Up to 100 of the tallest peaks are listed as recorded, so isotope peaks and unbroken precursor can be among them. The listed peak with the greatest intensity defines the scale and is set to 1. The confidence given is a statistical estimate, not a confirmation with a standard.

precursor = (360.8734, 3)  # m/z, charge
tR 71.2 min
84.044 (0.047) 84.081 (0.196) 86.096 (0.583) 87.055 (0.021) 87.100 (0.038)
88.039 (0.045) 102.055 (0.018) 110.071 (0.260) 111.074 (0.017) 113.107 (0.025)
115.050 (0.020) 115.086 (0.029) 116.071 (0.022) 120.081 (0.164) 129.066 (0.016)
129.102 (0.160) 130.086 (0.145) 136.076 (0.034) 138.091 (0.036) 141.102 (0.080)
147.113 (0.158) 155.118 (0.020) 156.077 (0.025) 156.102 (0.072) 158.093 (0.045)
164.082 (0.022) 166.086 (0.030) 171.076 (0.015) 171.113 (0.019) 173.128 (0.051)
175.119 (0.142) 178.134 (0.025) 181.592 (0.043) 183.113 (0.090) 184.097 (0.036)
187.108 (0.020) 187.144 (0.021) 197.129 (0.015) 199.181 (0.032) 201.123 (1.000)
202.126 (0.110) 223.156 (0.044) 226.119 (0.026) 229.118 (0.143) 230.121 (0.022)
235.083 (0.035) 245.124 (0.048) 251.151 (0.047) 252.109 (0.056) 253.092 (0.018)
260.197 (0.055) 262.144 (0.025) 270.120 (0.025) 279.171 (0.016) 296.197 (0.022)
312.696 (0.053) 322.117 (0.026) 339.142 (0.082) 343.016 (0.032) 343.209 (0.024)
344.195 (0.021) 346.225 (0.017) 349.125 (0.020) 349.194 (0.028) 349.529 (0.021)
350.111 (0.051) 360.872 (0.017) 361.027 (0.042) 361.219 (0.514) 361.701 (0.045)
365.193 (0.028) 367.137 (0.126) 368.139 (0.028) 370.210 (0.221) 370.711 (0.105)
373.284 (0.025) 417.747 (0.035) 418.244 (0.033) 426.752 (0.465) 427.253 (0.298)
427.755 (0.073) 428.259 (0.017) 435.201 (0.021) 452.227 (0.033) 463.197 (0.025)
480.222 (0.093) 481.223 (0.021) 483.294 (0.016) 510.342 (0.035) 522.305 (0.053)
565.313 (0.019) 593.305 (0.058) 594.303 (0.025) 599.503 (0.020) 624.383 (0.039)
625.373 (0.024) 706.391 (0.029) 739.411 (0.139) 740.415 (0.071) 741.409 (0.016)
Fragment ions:
201.123  a2
86.096  immonium L/I
426.752  y7++
427.253  y7++ isotope
110.071  immonium H
370.210  y6++
84.081  immonium K-NH3
129.102  y1-H2O
147.113  y1
130.086  y1-NH3
229.118  b2
739.411  y6
367.137  internal-N[Deamidated]NH
202.126  a2 isotope
370.711  y6++ isotope
480.222  internal-LN[Deamidated]NH
427.755  y7++ 2nd isotope
740.415  y6 isotope
252.109  internal-NH
260.197  y2
312.696  y5++
251.151  internal-HI
88.039  a1
223.156  internal-HI-CO
624.383  y5
87.100  immonium L/I isotope
510.342  y4
365.193  internal-NHI
368.139  internal-N[Deamidated]NH isotope
373.284  y3
230.121  b2 isotope
87.055  immonium N
481.223  internal-LN[Deamidated]NH isotope
187.144  y3++
360.872  prec+++
428.259  y7++ 3rd isotope
111.074  immonium H isotope
483.294  y8++
ID: DLLN[Deamidated]NHILK
ID confidence: 0.95
Close rivals: DLLNN[Deamidated]HILK, probability 0.05
Modifications: deamidation on N4; Elemental formula: C48H81N13O15; Calculated monoisotopic mass: 1079.5975 Da; Mass error: +0.8 ppm; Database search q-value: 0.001; From protein: Transforming growth factor-beta-induced protein ig-h3 (TGFBI, Q15582); Taxon: Homo sapiens; Observed mass: 1079.598 Da; Stretches of unproven order: none

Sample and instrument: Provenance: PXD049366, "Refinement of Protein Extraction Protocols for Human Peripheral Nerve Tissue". Sampled organism(s): Homo sapiens. Experimental condition: material: sural nerve tissue, fresh frozen; extract: RIPA buffer then 8 M urea, Bullet Blender; dose: 10000 µg tissue. Cleavage enzyme: trypsin. Which instrument and fragmentation? Orbitrap Eclipse and HCD.